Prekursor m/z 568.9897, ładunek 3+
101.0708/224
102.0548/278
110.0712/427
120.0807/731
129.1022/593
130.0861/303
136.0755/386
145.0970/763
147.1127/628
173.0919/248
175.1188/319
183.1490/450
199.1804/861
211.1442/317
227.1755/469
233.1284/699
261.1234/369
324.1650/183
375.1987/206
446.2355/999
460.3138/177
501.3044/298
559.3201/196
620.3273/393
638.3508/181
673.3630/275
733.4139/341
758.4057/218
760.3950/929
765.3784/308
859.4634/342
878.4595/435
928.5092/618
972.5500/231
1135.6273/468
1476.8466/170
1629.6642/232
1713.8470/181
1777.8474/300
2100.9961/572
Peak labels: y1 +R = 175.1188, y3 +AE = 375.1987, y4 +A = 446.2355, y5 +I = 559.3201, y6 +N = 673.3630, y7 +S = 760.3950, y8 +V = 859.4634, y9 +L = 972.5500, b2 +II = 227.1755, b5 +YTE = 620.3273, b6 +I = 733.4139, a2 = 199.1804, imm. E = 102.0548, imm. Y = 136.0755
Shortlist: {"IIYTEILVSNIAAER": "near certain"}
PTMs: none
Calculated monoisotopic mass: 1703.9458 Da
Precursor error: +0.9 ppm
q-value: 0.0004
Measured neutral mass: 1703.947 Da

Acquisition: The analysed material came from Nicotiana benthamiana. Experimental condition: material: leaf nuclear fractions and isolated Cajal bodies; extract: fluorescence-activated sorted nuclei and particles, crosslink reversed; method: label-free, Orbitrap Exploris 480, top20 HCD; pooled peak list. Digestion: trypsin. Charge deconvolution was applied to those fragments whose charge was readable.